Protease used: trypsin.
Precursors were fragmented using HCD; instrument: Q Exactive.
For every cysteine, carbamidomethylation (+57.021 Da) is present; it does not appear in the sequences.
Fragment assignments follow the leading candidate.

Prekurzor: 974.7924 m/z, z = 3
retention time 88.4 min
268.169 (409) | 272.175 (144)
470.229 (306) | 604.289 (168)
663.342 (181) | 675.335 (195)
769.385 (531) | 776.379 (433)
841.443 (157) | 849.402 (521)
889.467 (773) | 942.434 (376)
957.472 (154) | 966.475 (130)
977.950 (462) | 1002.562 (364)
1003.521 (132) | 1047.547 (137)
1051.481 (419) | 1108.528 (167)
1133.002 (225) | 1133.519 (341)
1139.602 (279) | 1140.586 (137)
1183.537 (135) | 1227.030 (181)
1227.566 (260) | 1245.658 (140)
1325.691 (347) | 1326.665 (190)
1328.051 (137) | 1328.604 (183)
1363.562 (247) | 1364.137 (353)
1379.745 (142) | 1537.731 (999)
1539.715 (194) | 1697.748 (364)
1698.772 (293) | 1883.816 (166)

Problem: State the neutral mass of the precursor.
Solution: 2921.355 Da, i.e. (m/z − 1.00728) × 3.

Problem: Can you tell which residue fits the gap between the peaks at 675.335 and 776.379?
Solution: That is a gap of 101.044, so it matches threonine (T) (residue mass 101.048).

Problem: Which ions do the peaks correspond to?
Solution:
- 272.18: y2 +PR
- 604.29: y5 +TCA
- 675.34: y6 +A
- 776.38: y7 +T
- 889.47: y8 +L
- 1139.60: y10 +HI
- 663.34: y12 2+ +GE
- 1537.73: y14 +PD
- 769.39: y14 2+
- 1697.75: y15 +C
- 849.40: y15 2+
- 1883.82: y16 +W
- 942.43: y16 2+
- 977.95: y17 2+ +A
- 1051.48: y18 2+ +F
- 1133.00: y19 2+ +Y
- 1183.54: y20 2+ +T
- 1227.03: y21 2+ +S
- 268.17: b3 +PVA
- 470.23: b5 +SD

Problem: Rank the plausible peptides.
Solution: PVASDSTYFAWCPDGEHILTATCAPR
Assignment confidence: 99%
Other candidates: none